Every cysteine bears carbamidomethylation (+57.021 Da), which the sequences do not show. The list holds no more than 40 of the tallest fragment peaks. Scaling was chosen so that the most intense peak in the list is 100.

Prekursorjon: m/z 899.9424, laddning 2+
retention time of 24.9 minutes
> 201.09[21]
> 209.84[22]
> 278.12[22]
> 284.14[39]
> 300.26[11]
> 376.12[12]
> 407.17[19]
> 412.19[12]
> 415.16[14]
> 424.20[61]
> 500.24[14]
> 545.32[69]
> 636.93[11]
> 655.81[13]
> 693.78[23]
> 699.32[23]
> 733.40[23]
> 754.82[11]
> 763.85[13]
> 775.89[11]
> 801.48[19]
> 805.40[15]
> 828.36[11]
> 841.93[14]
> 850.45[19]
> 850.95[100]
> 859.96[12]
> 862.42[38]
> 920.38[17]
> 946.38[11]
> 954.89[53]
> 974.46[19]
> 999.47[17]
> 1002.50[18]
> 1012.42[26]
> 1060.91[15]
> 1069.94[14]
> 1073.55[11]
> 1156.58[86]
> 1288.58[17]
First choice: R[+6.0201]QSNVAAPGDAT[+79.9663]PPAEK[+4.0251] - 75%; else something unlisted - 25%
Fragment matches:
y5	545.32
b7	733.40
b16-H3PO4++	775.89
p-H3PO4++	850.95
b10	1002.50
b11	1073.55
b12-H3PO4	1156.58

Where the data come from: Sampled organism(s): Homo sapiens. Sample details: strain: Jurkat (CD22BBz CAR clone) co-incubated with NALM6; material: cells; time: 15 min co-incubation; extract: phosphopeptides (TiO2 and Fe-NTA enrichment); fraction: high pH fraction 5. The digesting enzyme was trypsin. How were the spectra acquired? On Q Exactive HF-X, using HCD.